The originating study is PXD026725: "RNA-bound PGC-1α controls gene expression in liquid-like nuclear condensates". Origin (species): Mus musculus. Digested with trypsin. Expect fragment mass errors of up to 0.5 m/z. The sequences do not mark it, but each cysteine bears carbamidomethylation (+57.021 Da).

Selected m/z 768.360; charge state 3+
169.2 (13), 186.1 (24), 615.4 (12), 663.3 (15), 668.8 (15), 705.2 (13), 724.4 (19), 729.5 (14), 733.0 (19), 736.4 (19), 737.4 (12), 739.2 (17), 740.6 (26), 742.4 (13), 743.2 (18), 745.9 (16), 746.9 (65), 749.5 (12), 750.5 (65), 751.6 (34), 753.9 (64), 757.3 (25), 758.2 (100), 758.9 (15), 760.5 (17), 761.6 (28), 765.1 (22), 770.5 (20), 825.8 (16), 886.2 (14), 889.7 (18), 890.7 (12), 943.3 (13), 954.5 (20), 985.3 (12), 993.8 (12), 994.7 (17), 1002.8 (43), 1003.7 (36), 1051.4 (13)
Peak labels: 761.6 is y7 | 825.8 is y14²⁺ | 889.7 is y15²⁺ +Q | 1002.8 is y17²⁺ +PE | 668.8 is y17³⁺ | 186.1 is b2 +AN | 615.4 is y6-NH3 | 169.2 is b2-NH3 | 750.5 is b7-H2O | 751.6 is b7-H2O 13C
Suggested sequence: ANNPEQNRLSECEEQAKASK (90%)
Modified residues: only the fixed ones | Monoisotopic mass: 2302.0608 Da | Residues whose order the peaks leave open: A1-N2, P4-E5, N7-E13, E14-K20